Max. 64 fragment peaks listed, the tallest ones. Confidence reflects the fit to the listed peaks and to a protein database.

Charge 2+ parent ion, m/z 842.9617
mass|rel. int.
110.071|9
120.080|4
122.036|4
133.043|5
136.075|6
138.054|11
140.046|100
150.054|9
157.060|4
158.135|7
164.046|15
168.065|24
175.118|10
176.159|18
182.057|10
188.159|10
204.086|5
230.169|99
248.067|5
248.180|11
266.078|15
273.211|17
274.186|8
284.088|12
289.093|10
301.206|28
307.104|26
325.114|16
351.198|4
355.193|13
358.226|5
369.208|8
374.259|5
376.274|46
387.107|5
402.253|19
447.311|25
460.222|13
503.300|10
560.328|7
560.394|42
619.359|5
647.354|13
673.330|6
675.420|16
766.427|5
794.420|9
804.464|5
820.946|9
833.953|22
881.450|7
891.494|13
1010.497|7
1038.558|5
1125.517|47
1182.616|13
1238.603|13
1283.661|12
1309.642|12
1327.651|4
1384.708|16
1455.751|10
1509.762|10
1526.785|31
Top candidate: [TMT6plex]-ATTGSFSEDLAK[TMT6plex]
Match probability: 0.99
Other candidates: none
Mods: a TMT 6/10/11-plex tag on the N-terminus and a TMT 6/10/11-plex tag on K12; Precursor error: +0.2 ppm; Explained intensity: 52%; Bond coverage: 10 of 11
Explained peaks: 120.080 (immonium F) | 230.169 (cleaved tag) | 273.211 (a1) | 301.206 (b1) | 374.259 (a2) | 376.274 (y1) | 402.253 (b2) | 447.311 (y2) | 503.300 (b3) | 560.394 (y3) | 619.359 (a5) | 647.354 (b5) | 675.420 (y4) | 766.427 (a6) | 794.420 (b6) | 804.464 (y5) | 833.953 (p-H2O(2+)) | 881.450 (b7) | 891.494 (y6) | 1010.497 (b8) | 1038.558 (y7) | 1125.517 (b9) | 1182.616 (y9) | 1238.603 (b10) | 1283.661 (y10) | 1309.642 (b11) | 1384.708 (y11)

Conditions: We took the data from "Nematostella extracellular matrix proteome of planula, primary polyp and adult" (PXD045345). The specimen is from Nematostella vectensis. Sample details: material: decellularized mesoglea (extracellular matrix). Enzyme used for proteolysis: trypsin. The mass spectrometer was Q Exactive.